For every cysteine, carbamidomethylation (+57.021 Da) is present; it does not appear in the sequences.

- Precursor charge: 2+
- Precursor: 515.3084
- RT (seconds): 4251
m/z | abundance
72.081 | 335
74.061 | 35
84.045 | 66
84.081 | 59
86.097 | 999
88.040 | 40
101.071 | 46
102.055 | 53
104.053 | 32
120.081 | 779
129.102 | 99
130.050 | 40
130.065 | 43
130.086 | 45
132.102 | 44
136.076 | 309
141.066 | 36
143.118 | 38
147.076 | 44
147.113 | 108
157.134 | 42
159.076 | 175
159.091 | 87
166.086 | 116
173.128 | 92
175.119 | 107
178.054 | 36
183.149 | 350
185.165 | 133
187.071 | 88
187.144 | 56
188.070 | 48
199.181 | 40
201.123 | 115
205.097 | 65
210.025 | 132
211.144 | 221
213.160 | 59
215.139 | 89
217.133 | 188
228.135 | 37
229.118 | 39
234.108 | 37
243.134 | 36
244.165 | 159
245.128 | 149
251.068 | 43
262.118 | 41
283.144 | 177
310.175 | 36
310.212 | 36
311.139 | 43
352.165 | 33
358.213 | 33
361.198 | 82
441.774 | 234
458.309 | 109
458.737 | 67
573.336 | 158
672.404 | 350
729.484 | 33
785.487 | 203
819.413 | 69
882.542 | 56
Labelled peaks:
72.081,imm V
86.097,imm L/I
88.040,imm D
120.081,imm F
159.076,internal DA-CO
175.119,y1
183.149,internal PI-CO
185.165,internal IV-CO
187.071,internal DA
211.144,internal PI
213.160,internal IV
217.133,a2
245.128,b2
310.212,internal PIV
358.213,b3
441.774,y8²⁺
458.309,y4
573.336,y5
672.404,y6
785.487,y7
882.542,y8
Candidates, best first:
#1 FPIVDALVR [0.99]
Modifications: none
Calculated mass: 1028.6019 Da
Bond coverage: 6 of 8
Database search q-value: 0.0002
Observed mass: 1028.602 Da

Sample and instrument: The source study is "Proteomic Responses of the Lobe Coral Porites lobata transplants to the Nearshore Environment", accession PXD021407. Origin (species): Porites lobata. Experimental condition: material: coral fragment; extract: host S9 post-mitochondrial protein fraction, tryptic digest. The digest was prepared with trypsin. The mass spectrometer used was Q Exactive, with HCD as the fragmentation method.